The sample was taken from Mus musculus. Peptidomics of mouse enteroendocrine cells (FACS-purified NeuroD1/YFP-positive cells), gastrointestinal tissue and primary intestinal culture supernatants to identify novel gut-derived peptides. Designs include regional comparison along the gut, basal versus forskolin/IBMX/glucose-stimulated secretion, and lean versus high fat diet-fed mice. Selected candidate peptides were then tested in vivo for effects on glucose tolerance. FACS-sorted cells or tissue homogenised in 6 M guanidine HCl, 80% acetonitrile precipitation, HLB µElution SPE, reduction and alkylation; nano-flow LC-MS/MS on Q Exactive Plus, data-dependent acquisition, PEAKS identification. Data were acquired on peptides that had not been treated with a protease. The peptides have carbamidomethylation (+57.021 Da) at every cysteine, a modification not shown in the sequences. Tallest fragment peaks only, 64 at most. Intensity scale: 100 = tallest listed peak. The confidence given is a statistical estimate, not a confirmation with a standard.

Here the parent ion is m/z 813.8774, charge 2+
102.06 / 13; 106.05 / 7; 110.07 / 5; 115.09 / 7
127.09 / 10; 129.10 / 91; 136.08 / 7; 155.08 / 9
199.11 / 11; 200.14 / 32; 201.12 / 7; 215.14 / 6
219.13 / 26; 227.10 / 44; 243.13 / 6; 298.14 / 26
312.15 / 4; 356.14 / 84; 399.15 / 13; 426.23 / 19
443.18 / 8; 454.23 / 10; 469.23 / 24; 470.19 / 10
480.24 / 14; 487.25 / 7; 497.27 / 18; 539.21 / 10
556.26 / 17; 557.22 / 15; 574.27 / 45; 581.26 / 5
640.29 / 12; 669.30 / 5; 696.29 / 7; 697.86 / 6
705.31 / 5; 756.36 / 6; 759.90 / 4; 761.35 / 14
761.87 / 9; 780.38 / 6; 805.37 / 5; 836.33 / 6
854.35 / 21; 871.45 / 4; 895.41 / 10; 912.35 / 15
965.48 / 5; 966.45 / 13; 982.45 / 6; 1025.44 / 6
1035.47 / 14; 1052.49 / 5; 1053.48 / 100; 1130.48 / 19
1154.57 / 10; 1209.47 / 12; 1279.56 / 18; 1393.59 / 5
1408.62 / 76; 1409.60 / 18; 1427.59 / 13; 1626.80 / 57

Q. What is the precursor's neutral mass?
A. First m/z − 1.00728, then × 2: 1625.740 Da.

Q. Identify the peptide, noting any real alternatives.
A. AKPEAPGEDASPEELS
Estimated confidence: firm, 99%

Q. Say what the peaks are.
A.
102.06,Imm-E
106.05,y1
127.09,int PG-CO
155.08,int PG
199.11,int PE-CO
200.14,b2
201.12,y2-H2O
215.14,int EL-CO
219.13,y2
227.10,int PE
243.13,int EL
298.14,int PEA
356.14,int PEE
399.15,int PGED
426.23,b4
443.18,int SPEE
469.23,int PEEL
470.19,int PGEDA
480.24,b5-NH3
497.27,b5
556.26,y5-H2O
557.22,int PGEDAS
574.27,y5
581.26,int PEAPGE
640.29,b13^2
696.29,b14-NH3^2
761.35,b15^2
780.38,b8
805.37,parent-NH3^2
895.41,b9
966.45,b10
1035.47,b11-H2O
1053.48,b11
1130.48,y11
1279.56,b13
1408.62,b14
1409.60,y14-H2O